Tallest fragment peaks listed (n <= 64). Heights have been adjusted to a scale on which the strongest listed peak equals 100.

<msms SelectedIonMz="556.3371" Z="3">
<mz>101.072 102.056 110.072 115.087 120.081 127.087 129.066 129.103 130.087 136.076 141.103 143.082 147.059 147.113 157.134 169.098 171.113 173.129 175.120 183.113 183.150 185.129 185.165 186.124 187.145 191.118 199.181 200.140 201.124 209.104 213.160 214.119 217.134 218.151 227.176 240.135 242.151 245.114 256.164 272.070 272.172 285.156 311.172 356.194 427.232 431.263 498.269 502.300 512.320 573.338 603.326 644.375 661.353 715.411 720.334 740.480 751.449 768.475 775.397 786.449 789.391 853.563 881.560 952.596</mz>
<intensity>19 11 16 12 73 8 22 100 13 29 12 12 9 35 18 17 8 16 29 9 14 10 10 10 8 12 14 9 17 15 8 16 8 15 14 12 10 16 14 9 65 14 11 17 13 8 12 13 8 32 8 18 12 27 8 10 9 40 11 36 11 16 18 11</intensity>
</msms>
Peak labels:
129.10: y1-H2O
130.09: y1-NH3
147.11: y1
200.14: y2-H2O
201.12: y2-NH3
214.12: internal AAA
218.15: y2
240.14: b2-NH3
242.15: internal AAV
256.16: internal AAI
285.16: internal AAAA
311.17: b3-NH3
431.26: y5
502.30: y6
512.32: b11 2+
573.34: y7
644.38: y8
715.41: y9
740.48: a8
751.45: b8-NH3
768.48: b8
786.45: y10
853.56: a9
881.56: b9
952.60: b10
Ranking: {"K[Carbamidomethyl]AAVAKAAIAAAAAAAAAK": "45%", "[Carbamidomethyl]-KAAVAKAAIAAAAAAAAAK": "25%"}
Same sequence; the site is what is uncertain.

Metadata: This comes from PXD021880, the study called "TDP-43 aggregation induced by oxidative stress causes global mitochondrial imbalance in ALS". Derived from Mus musculus. Cleaved with trypsin. Data were collected on Q Exactive HF. Peaks come from MaxQuant's processed lists, in which most multiply charged fragments are given as 1+.